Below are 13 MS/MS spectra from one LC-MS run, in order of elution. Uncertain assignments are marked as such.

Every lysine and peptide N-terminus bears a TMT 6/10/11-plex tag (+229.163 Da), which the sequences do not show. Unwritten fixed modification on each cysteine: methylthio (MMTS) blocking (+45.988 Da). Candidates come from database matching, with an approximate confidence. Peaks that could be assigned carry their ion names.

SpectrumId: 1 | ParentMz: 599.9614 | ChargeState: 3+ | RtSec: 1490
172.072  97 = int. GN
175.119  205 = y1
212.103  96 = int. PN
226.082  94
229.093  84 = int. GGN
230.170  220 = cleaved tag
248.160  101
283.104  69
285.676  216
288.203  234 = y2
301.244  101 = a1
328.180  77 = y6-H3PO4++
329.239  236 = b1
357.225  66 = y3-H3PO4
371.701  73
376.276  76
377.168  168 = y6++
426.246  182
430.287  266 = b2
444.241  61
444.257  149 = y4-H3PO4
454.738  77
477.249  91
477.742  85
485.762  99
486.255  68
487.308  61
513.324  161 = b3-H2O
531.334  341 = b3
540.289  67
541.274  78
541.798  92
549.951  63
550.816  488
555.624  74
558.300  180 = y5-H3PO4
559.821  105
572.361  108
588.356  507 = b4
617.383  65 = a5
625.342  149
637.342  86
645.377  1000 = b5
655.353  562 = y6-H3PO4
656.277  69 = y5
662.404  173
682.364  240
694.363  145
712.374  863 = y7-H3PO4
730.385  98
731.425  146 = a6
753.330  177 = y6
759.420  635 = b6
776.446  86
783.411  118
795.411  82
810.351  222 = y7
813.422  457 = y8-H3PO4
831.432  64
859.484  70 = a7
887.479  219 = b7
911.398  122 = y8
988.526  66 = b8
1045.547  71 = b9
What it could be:
1) VTTGGNQTGPNSS[+79.9663]IR [90%]
2) VTTGGNQTGPNS[+79.9663]SIR [10%]
Elemental formula: C67[13C]4H122N22[15N]O29P; Share of listed intensity explained: 68%; Bonds covered: 12 of 14

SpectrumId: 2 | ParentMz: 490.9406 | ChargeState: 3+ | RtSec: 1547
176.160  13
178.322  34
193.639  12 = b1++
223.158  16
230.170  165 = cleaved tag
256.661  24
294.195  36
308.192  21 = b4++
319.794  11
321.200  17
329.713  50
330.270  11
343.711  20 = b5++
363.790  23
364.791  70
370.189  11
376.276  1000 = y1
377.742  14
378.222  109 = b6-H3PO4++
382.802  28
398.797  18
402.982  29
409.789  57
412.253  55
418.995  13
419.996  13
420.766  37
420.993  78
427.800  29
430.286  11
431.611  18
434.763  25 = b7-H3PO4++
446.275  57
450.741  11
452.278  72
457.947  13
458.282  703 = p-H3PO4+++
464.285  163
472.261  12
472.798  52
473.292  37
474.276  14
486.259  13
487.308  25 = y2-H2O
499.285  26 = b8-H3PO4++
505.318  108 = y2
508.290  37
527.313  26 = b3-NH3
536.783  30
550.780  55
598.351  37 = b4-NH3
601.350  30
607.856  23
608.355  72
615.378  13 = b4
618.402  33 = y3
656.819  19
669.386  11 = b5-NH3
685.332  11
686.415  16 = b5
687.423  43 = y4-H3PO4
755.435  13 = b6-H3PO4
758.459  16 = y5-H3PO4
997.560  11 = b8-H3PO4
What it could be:
1) RSAAAS[+79.9663]LEK [99%]
Elemental formula: C54[13C]8H110N15[15N]2O21P; Share of listed intensity explained: 63%; Bonds covered: 6 of 8

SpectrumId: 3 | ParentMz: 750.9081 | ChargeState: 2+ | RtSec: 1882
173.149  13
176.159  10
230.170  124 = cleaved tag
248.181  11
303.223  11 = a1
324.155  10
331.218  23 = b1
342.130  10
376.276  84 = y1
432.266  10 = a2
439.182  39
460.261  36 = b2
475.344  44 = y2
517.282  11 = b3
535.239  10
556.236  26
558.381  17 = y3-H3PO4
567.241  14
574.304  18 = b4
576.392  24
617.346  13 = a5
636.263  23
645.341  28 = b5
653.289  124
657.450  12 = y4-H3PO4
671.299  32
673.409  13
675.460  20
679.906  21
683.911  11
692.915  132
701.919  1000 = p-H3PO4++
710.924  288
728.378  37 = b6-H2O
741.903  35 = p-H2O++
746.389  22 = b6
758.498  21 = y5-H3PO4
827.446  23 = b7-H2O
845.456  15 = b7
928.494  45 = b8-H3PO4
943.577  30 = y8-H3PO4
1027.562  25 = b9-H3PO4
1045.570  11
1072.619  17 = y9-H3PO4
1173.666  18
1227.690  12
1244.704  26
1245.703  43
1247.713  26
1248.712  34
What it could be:
1) TEGGATVT[+79.9663]VK [75%]
2) TEGGAT[+79.9663]VTVK [20%]

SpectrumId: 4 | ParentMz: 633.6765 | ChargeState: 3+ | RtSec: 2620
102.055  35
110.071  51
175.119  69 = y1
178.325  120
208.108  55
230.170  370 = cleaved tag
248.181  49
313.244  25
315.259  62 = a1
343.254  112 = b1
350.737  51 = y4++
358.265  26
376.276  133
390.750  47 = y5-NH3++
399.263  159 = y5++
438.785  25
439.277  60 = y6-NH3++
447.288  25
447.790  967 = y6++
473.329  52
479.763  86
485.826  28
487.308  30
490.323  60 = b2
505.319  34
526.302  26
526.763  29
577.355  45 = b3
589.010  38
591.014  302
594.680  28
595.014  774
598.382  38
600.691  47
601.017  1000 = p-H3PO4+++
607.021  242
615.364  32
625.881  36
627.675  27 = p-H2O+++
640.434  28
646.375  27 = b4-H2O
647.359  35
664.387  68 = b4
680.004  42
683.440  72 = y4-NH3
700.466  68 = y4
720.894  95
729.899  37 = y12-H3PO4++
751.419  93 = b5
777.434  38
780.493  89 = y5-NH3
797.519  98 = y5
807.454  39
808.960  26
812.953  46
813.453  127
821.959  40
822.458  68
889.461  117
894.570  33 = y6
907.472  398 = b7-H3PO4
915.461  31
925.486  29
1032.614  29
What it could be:
1) LFSSSSS[+79.9663]PPPAKR [75%]
2) LFSSSS[+79.9663]SPPPAKR [20%]

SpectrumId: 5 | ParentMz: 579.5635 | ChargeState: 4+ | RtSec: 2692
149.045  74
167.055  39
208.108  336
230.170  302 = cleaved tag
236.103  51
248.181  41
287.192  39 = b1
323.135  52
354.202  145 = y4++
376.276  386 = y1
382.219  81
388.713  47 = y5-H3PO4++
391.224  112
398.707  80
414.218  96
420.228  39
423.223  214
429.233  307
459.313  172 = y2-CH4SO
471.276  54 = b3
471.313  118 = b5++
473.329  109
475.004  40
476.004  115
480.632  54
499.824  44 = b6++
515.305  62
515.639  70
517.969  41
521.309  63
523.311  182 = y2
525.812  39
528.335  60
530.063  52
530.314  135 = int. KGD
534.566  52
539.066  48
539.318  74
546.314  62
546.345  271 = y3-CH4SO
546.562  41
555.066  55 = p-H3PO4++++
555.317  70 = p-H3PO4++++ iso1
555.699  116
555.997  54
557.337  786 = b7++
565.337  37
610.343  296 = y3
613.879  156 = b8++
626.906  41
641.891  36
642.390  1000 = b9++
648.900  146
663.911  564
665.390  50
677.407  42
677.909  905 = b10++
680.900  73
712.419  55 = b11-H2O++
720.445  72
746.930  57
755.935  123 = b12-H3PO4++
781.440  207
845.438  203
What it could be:
1) GPSLKGDLGASS[+79.9663]PSM[+15.9949]K [80%]
2) GPSLKGDLGAS[+79.9663]SPSM[+15.9949]K [20%]

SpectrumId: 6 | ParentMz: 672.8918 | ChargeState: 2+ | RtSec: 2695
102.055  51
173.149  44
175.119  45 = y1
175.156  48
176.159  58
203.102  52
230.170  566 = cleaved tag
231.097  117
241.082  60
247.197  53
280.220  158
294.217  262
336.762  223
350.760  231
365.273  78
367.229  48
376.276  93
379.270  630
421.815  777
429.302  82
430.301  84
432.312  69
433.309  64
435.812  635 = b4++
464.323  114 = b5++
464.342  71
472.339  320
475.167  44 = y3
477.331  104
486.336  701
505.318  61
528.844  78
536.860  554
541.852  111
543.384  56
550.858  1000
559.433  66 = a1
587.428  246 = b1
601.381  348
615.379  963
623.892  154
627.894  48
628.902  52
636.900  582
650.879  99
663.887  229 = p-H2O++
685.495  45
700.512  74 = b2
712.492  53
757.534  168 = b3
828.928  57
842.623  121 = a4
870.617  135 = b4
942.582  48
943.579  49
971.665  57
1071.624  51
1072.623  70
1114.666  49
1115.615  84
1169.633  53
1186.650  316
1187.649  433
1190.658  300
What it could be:
1) KLGLGY[+79.9663]R [90%]
Elemental formula: C53[13C]8H104N13[15N]2O16P; Share of listed intensity explained: 19%; Bonds covered: 6 of 6

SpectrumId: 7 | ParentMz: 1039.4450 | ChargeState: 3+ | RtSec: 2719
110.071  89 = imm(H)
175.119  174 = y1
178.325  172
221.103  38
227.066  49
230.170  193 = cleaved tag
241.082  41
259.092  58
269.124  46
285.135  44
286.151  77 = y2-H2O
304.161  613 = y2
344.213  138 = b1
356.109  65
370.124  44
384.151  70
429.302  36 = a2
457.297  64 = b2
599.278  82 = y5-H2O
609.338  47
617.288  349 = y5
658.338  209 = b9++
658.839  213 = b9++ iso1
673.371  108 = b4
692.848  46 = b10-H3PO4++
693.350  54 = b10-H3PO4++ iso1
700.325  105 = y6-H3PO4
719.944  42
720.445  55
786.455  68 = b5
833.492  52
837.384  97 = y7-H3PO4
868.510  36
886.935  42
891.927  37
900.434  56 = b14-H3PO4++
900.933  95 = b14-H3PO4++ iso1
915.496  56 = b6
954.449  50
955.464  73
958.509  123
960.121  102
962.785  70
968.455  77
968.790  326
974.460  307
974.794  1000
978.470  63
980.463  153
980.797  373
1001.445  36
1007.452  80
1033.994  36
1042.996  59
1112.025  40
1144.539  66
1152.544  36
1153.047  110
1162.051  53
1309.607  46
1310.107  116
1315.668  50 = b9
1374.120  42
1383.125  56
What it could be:
1) NLSELEREDS[+79.9663]TANEHFHT[+79.9663]PTDER [95%]
Elemental formula: C120[13C]4H193N36[15N]O53P2; Share of listed intensity explained: 40%; Bonds covered: 9 of 22

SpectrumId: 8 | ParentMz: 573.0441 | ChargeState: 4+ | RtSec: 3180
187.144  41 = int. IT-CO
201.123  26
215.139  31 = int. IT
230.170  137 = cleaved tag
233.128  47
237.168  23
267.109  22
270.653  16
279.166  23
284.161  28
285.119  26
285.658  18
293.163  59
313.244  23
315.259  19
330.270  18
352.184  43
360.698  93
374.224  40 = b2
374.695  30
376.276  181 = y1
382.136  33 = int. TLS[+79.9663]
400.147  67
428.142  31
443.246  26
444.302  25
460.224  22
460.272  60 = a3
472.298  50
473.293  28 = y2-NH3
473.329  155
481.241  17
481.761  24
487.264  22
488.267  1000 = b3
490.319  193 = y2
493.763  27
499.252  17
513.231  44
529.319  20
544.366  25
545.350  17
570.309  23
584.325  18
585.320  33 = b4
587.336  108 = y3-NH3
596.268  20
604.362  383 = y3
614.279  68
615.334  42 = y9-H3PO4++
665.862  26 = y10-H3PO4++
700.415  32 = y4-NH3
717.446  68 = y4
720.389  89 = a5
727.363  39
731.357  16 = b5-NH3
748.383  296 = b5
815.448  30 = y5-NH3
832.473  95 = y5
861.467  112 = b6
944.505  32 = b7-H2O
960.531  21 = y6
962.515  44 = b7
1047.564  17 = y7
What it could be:
1) SGNPYITLS[+79.9663]SQDINNK [90%]
2) SGNPYITLSS[+79.9663]QDINNK [5%]
Elemental formula: C90[13C]8H160N23[15N]2O35P; Share of listed intensity explained: 72%; Bonds covered: 13 of 15

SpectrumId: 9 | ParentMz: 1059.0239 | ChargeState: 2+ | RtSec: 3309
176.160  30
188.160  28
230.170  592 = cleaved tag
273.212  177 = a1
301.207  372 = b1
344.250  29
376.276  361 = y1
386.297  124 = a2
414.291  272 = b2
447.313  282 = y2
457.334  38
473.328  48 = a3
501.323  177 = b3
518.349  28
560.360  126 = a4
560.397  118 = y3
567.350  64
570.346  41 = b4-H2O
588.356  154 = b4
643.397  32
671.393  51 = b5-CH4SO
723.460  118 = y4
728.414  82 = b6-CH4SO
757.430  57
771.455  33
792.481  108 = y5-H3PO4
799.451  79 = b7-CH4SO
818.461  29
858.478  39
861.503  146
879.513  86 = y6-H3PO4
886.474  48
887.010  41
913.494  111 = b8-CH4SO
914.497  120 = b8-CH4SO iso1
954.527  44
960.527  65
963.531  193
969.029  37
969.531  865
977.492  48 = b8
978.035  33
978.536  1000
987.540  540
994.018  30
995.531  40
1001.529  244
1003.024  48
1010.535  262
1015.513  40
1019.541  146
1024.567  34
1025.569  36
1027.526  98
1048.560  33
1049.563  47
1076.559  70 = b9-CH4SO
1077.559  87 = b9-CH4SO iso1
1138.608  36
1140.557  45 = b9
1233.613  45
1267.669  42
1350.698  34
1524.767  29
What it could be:
1) ALSSM[+15.9949]GANYSS[+79.9663]YLAK [80%]
2) ALSSM[+15.9949]GANYS[+79.9663]SYLAK [10%]
3) ALSSM[+15.9949]GANY[+79.9663]SSYLAK [5%]

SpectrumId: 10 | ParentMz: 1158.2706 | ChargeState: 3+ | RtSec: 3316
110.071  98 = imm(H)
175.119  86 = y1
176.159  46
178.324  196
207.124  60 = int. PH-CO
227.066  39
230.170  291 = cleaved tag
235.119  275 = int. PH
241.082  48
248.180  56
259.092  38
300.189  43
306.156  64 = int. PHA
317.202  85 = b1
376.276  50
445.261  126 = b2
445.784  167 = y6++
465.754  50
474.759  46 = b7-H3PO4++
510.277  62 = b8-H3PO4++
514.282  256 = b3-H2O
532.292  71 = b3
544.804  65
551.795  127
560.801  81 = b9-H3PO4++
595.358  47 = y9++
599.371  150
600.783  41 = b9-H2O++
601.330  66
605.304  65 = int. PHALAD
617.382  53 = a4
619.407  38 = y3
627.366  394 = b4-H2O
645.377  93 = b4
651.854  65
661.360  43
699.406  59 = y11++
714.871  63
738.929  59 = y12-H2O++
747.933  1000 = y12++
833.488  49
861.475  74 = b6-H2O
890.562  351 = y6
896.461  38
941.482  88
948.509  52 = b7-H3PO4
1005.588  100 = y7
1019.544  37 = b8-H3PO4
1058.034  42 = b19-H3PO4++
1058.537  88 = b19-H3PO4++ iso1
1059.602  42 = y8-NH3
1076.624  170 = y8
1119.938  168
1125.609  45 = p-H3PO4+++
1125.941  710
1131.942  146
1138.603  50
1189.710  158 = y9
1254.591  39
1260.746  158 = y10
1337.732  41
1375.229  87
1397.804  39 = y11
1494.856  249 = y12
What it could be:
1) SQSLPHS[+79.9663]ATVTLSGTSDPHALADSALSKR [90%]
2) SQS[+79.9663]LPHSATVTLSGTSDPHALADSALSKR [5%]
Elemental formula: C139[13C]8H245N40[15N]2O52P; Share of listed intensity explained: 67%; Bonds covered: 13 of 28

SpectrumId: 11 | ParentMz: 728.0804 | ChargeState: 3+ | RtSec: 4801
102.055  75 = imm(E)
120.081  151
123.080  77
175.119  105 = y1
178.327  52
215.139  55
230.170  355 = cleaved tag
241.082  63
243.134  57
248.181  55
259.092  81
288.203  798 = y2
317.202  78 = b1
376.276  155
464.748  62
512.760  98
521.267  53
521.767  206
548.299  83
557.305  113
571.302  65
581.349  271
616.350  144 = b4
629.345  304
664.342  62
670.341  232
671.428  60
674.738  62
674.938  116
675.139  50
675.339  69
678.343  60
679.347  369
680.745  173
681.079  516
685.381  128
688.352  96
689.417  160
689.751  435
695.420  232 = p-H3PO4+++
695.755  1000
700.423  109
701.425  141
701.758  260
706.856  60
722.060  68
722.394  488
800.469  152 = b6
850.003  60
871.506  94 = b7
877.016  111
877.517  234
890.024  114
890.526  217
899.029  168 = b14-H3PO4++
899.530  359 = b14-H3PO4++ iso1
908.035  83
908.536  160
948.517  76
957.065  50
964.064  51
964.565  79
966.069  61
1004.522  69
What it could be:
1) SLGEIAALTS[+79.9663]KLGDLR [45%]
2) SLGEIAALT[+79.9663]SKLGDLR [40%]

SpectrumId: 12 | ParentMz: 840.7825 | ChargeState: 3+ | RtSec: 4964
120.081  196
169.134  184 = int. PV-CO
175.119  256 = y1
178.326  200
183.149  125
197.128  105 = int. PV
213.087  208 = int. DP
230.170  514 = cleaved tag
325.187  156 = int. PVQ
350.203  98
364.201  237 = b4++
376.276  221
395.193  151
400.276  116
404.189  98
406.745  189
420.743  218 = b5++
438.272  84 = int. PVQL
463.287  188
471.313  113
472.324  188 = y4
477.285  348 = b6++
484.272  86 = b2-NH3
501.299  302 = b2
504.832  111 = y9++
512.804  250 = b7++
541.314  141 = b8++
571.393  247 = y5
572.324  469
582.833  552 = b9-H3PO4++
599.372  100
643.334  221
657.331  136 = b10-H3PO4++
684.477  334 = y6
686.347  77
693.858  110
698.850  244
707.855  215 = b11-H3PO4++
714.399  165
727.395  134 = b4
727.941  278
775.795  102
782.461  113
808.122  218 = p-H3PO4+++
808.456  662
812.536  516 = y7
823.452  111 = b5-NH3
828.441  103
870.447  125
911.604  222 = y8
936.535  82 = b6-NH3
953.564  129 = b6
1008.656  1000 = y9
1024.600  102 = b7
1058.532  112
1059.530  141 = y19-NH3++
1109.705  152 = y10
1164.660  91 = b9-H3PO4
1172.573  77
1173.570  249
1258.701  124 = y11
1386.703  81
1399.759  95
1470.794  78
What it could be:
1) RDPELLAGT[+79.9663]CTPVQLVALIR [99%]
Elemental formula: C104[13C]4H188N28[15N]O33PS2; Share of listed intensity explained: 60%; Bonds covered: 15 of 19

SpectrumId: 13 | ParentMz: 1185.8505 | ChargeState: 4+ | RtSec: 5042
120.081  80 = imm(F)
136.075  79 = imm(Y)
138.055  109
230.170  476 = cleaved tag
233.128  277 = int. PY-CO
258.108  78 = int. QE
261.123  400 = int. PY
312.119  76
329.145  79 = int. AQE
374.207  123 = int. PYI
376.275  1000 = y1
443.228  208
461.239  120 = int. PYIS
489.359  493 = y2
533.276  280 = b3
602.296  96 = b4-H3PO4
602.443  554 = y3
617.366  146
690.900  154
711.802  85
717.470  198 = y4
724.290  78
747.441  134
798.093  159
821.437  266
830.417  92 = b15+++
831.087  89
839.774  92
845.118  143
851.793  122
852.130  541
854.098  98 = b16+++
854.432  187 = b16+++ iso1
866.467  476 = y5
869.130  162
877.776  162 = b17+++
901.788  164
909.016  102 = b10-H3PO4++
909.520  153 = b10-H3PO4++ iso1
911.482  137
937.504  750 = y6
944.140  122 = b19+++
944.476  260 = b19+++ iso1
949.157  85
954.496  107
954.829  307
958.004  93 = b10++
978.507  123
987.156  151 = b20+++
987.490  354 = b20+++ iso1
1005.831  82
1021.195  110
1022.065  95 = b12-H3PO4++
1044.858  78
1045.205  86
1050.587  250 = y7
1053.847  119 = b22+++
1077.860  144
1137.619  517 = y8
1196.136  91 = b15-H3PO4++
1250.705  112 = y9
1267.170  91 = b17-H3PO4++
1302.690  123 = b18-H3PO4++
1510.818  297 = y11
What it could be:
1) TSDS[+79.9663]KEEIKEPESFNAAAQEAEAPYISIACDLIK [90%]
Elemental formula: C193[13C]16H336N43[15N]4O70PS2; Share of listed intensity explained: 69%; Bonds covered: 18 of 33

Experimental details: The sample material stems from Mus musculus. Sample details: strain: C57BL/6J; material: quadriceps muscle; extract: TiO2 phosphopeptide enrichment (acetyl-lysine flow-through); sex: male; mixed groups: young, aged, aged + Corylin, pooled reference. Protein digestion was performed with trypsin. Spectrometer: Orbitrap Fusion Lumos.